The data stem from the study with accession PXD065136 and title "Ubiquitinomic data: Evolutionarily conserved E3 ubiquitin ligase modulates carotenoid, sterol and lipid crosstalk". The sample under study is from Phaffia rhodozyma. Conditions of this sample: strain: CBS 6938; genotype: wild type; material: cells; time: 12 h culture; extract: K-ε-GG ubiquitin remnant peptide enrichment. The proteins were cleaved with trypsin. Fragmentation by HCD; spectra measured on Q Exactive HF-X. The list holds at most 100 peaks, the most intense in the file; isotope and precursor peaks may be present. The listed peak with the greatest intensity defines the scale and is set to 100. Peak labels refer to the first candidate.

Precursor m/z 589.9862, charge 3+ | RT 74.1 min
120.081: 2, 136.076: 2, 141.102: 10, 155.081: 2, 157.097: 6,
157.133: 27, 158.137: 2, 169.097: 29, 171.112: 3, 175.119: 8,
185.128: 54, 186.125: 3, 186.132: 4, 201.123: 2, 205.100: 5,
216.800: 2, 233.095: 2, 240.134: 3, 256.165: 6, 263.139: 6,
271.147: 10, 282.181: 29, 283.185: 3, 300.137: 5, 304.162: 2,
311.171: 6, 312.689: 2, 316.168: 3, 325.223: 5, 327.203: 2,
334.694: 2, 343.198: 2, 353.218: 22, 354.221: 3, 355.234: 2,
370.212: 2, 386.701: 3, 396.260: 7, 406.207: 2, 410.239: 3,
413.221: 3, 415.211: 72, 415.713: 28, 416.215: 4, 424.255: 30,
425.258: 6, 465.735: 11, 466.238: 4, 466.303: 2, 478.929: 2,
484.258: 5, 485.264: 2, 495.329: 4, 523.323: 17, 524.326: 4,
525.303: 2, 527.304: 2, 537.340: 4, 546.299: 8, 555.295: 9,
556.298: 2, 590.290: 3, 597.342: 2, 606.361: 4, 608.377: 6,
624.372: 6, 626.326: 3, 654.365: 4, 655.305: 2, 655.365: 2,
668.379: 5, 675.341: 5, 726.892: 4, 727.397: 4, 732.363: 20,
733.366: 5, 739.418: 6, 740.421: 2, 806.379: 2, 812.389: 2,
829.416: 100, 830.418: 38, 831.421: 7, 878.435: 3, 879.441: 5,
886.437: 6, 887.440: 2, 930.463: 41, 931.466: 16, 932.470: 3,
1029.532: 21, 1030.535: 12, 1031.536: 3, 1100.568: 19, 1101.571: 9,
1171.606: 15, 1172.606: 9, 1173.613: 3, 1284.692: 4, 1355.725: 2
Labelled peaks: y_1 +R 175.119, y_2 +E 304.162, y_3 +K(+114.04) 546.299, y_4 +E 675.341, y_5 +G 732.363, y_6 +P 829.416, y_6++ 415.211, y_7 +T 930.463, y_7++ 465.735, y_8 +V 1029.532, y_9 +A 1100.568, y_10 +A 1171.606, y_11 +L 1284.692, y_12 +A 1355.725, y_13++ +P 726.892, b_2 +LA 185.128, b_3 +M 316.168, b_4 +P 413.221, b_5 +A 484.258, b_6 +L 597.342, b_7 +A 668.379, b_8 +A 739.418, y_6-NH3 812.389, y_6-H2O++ 406.207, a_2 157.133, int(PA-CO) 141.102, int(PG) 155.081, int(PA) 169.097, int(AV) 171.112, int(VT) 201.123, int(ALA) 256.165, int(PAL) 282.181, int(AMP) 300.137, int(ALAA) 327.203, int(AAVT) 343.198, int(PALA) 353.218, int(LAAV) 355.234, int(PALAA) 424.255, int(PALAAV) 523.323, int(PGEK(+114.04)E) 655.305, a_2 isotope 158.137, b_2 isotope 186.132, int(PAL) isotope 283.185, int(PALA) isotope 354.221, y_6++ isotope 415.713, y_6++ 2nd isotope 416.215, int(PALAA) isotope 425.258, y_7++ isotope 466.238, b_5 isotope 485.264, int(PALAAV) isotope 524.326, y_13++ isotope 727.397, y_5 isotope 733.366, b_8 isotope 740.421, y_6 isotope 830.418, y_6 2nd isotope 831.421, y_7 isotope 931.466, y_7 2nd isotope 932.470, y_8 isotope 1030.535, y_8 2nd isotope 1031.536, y_9 isotope 1101.571, y_10 isotope 1172.606, y_10 2nd isotope 1173.613
Best match: LAMPALAAVTPGEK(+114.04)ER
Estimated confidence: confident
Other contenders: none in contention
Modifications: a diglycine remnant of ubiquitin on K14
Molecular formula: C76H130N22O24S
Intensity explained: 85%
Backbone bonds with an ion: 14 of 15
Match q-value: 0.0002
From protein: non-specific serine/threonine protein kinase (A0A0F7ST32)
Residues: 1097-1112
Species: Phaffia rhodozyma
Order not shown by the fragments: L1-A2